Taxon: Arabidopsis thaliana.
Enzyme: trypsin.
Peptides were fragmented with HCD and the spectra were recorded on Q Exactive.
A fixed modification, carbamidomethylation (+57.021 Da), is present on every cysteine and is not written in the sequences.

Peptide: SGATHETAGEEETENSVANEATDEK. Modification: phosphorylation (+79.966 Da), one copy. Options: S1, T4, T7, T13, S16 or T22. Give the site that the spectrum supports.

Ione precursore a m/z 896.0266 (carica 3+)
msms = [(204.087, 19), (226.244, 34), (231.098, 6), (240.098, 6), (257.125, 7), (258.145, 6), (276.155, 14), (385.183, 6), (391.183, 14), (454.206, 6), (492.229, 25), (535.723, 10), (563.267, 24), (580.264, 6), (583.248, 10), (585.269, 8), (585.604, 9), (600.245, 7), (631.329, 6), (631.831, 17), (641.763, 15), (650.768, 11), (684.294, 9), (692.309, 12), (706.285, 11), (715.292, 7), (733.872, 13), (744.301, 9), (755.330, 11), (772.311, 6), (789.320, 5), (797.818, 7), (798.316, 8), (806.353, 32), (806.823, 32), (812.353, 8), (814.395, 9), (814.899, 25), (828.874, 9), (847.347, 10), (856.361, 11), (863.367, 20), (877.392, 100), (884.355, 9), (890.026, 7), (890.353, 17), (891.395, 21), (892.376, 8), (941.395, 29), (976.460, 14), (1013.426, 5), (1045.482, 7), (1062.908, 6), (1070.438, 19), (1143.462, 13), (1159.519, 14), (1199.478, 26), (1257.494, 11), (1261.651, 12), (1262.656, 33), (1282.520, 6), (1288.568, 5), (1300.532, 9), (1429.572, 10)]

Judged by b13^2 at 650.768, y10 at 1143.462 and y11 at 1257.494, the fit is to S16 and not to T13. y4 at 492.229, y7 at 806.353 and y8 at 877.392 can be matched with the modification on S16, but not with it on T22. Evidence: b10 at 941.395, b11 at 1070.438 and b12 at 1199.478. Fits S16. Does not fit T7. Assigned site S16: SGATHETAGEEETENS[Phospho]VANEATDEK.

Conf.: 0.99
Peak assignments:
mz,ion
877.392,y8
806.353,y7
806.823,b16-98^2
941.395,b10
1199.478,b12
492.229,y4
563.267,y5
863.367,prec-98^3
1070.438,b11
890.353,prec-17^3
641.763,b13-18^2
976.460,y9
276.155,y2
391.183,y3
1159.519,y11-98
1143.462,y10
692.309,y6
706.285,b14-18^2
856.361,b17-98^2
755.330,b8
1257.494,y11
650.768,b13^2
1429.572,b14
535.723,b11^2
583.248,b6
684.294,b7
1300.532,b13
744.301,y13^2
812.353,b9
715.292,b14^2
600.245,b12^2
890.026,prec-18^3
1045.482,y10-98
231.098,int ET
1282.520,b13-18
772.311,b15^2
258.145,y2-18
454.206,b5
580.264,y11-98^2
1013.426,b20-98^2
1288.568,y12-98
789.320,y7-17